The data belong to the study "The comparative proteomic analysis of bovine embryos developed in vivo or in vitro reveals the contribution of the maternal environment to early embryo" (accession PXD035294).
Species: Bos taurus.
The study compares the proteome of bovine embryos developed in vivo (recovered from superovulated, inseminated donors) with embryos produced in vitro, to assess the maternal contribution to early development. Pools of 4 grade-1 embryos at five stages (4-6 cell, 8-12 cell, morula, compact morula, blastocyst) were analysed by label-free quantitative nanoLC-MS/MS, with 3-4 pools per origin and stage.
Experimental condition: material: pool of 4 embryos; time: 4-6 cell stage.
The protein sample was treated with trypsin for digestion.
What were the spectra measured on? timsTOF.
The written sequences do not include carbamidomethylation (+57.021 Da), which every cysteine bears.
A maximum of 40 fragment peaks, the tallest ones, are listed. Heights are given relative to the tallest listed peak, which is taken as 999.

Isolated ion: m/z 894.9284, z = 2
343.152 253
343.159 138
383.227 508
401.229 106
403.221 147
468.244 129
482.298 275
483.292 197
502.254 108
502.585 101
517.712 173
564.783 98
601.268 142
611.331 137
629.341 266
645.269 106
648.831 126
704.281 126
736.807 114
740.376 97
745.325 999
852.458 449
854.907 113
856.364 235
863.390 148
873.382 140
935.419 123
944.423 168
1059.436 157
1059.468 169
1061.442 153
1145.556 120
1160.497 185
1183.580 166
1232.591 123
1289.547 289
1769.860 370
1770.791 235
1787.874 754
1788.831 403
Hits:
#1 SLVTVETDAQGSFCFK [0.90]
Mods: only the fixed ones | Monoisotopic mass: 1787.8400 Da | Precursor error: +1.3 ppm | Explained intensity: 48% | Backbone bonds with an ion: 8 of 15 | Source protein: Uncharacterized protein (LOC515570, F1MF76) | Measured neutral mass: 1787.842 Da | Order not shown by the fragments: S1-T4, G11-S12, F13-K16
Labelled peaks: 745.33 -> y6; 383.23 -> b4-H2O; 1788.83 -> p; 1289.55 -> y11; 482.30 -> b5-H2O; 629.34 -> b6; 856.36 -> y7-NH3; 1160.50 -> y10; 944.42 -> y8; 1059.44 -> y9; 601.27 -> y4; 873.38 -> y7; 611.33 -> b6-H2O; 736.81 -> y13-NH3++; 401.23 -> b4; 645.27 -> y11++